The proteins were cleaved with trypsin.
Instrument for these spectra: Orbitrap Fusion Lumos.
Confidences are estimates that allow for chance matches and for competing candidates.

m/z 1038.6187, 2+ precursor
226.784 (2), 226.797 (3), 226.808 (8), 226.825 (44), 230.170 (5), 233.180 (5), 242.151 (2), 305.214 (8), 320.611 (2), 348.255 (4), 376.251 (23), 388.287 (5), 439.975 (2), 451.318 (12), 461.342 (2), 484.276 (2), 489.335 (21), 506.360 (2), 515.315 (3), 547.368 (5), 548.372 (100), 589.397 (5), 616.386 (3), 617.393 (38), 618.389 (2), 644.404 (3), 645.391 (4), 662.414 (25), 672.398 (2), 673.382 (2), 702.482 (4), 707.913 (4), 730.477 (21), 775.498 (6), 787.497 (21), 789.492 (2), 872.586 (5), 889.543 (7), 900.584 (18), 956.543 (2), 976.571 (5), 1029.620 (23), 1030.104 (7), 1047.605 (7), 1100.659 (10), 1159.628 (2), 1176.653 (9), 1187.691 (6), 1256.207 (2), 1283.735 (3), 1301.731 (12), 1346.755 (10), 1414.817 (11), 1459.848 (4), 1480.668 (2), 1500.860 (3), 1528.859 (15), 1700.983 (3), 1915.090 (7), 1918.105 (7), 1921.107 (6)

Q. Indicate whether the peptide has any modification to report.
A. Yes. On the peptide: a TMTpro tag on the N-terminus and a TMTpro tag on K14.

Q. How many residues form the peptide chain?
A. It has 14 residues.

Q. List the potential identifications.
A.
- [TMTpro]-ALQLGIEASNINPK[TMTpro]: confident, 99%

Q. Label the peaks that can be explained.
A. 242.151 internal LQ; 305.214 tag ion; 348.255 a1; 376.251 b1; 451.318 y1; 461.342 a2; 489.335 b2; 548.372 y2; 589.397 a3; 617.393 b3; 644.404 y3-H2O; 645.391 y3-NH3; 662.414 y3; 702.482 a4; 730.477 b4; 775.498 y4; 787.497 b5; 872.586 a6; 889.543 y5; 900.584 b6; 976.571 y6; 1029.620 b7; 1030.104 p-NH3²⁺; 1047.605 y7; 1100.659 b8; 1159.628 y8-NH3; 1176.653 y8; 1187.691 b9; 1283.735 b10-H2O; 1301.731 b10; 1346.755 y10; 1414.817 b11; 1459.848 y11; 1500.860 a12; 1528.859 b12; 1700.983 y13